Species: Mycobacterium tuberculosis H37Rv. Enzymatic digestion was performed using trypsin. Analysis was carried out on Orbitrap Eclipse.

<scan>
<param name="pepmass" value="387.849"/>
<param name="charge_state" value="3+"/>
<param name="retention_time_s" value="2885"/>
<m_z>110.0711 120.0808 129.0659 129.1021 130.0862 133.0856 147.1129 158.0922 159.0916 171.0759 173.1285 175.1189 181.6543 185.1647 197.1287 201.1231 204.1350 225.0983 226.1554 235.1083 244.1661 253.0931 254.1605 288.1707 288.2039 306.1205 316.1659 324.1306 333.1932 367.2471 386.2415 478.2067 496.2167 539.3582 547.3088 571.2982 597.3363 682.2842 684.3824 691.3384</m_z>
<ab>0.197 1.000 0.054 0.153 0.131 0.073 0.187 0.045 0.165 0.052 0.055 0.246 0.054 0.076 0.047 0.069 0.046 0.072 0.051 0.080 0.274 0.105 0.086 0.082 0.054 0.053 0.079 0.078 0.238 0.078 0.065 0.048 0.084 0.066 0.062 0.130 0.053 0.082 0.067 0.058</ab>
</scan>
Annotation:
mz,ion
147.1129,y1 +K
333.1932,y2 +W
691.3384,y6
129.1021,y1-H2O
130.0862,y1-NH3
316.1659,y2-NH3
225.0983,internal-HS
253.0931,internal-DH
324.1306,internal-ADH
110.0711,immonium H
120.0808,immonium F
159.0916,immonium W
Peptide candidates:
* FADHSGVDWK - 90%
PTMs: none; Calculated mass: 1160.5251 Da; Intensity explained: 52%; Bonds covered: 3 of 9; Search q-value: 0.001